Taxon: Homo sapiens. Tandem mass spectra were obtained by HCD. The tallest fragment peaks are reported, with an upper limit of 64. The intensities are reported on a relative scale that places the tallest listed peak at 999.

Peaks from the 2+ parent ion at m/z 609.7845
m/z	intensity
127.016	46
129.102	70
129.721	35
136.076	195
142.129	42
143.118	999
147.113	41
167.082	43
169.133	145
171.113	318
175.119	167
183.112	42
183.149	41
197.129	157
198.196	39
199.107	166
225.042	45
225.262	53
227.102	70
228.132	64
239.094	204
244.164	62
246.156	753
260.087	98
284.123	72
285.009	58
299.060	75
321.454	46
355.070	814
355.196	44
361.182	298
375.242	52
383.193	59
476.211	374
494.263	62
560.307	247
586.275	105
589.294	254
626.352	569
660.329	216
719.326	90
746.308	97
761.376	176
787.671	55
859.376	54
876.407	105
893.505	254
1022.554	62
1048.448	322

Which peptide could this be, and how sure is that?
GLGDDTALN(+0.98)DAR, 99%

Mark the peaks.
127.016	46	unassigned
129.102	70	unassigned
129.721	35	unassigned
136.076	195	unassigned
142.129	42	unassigned
143.118	999	a2
147.113	41	unassigned
167.082	43	unassigned
169.133	145	unassigned
171.113	318	b2
175.119	167	y1
183.112	42	unassigned
183.149	41	unassigned
197.129	157	unassigned
198.196	39	unassigned
199.107	166	unassigned
225.042	45	unassigned
225.262	53	unassigned
227.102	70	unassigned
228.132	64	b3
239.094	204	unassigned
244.164	62	unassigned
246.156	753	y2
260.087	98	unassigned
284.123	72	unassigned
285.009	58	unassigned
299.060	75	unassigned
321.454	46	unassigned
355.070	814	unassigned
355.196	44	unassigned
361.182	298	y3
375.242	52	unassigned
383.193	59	unassigned
476.211	374	y4
494.263	62	unassigned
560.307	247	unassigned
586.275	105	unassigned
589.294	254	y5
626.352	569	unassigned
660.329	216	y6
719.326	90	unassigned
746.308	97	unassigned
761.376	176	y7
787.671	55	unassigned
859.376	54	y8-NH3
876.407	105	y8
893.505	254	unassigned
1022.554	62	unassigned
1048.448	322	y10

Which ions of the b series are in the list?
b2 and b3.

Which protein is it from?
Vitelline membrane outer layer protein 1 homolog (VMO1, Q7Z5L0), residues 185 to 196.